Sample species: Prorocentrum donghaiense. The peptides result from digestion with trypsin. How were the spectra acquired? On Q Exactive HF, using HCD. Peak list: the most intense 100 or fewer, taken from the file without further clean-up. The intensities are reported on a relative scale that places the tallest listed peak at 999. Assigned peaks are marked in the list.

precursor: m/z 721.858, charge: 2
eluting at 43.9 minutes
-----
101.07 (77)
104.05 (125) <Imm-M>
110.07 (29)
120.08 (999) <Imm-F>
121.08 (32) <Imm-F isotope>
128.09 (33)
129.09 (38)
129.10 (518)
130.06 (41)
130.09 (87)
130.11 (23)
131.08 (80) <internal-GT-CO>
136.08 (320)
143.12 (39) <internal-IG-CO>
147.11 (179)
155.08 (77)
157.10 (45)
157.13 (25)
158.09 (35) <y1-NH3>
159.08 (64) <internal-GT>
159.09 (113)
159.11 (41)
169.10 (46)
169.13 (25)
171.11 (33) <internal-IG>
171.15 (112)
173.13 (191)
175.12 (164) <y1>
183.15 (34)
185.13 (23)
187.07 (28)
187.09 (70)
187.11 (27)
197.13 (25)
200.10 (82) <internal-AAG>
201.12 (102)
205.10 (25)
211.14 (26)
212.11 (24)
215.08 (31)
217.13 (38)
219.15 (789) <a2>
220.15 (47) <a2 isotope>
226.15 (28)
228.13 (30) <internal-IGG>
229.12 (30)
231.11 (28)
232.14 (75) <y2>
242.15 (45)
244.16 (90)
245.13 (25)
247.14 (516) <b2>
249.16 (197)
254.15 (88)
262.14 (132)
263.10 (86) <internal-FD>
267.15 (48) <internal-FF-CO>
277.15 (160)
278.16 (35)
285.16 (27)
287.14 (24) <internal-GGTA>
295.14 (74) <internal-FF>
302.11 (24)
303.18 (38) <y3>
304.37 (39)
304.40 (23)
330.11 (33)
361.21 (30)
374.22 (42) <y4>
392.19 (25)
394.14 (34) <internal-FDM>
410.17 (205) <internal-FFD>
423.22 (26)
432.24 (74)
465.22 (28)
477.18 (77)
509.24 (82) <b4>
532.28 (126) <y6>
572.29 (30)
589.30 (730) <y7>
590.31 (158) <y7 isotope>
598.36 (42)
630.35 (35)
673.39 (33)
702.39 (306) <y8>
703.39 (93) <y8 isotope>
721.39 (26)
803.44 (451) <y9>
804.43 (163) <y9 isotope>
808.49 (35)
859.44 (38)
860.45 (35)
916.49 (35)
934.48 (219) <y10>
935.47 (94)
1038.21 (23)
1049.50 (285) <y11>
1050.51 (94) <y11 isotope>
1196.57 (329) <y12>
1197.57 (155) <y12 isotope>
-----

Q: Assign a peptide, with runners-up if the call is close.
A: {"VFFDMTIGGTAAGR": "almost certain"}

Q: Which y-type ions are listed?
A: y1, y2, y3, y4, y6, y7, y8, y9, y10, y11 and y12.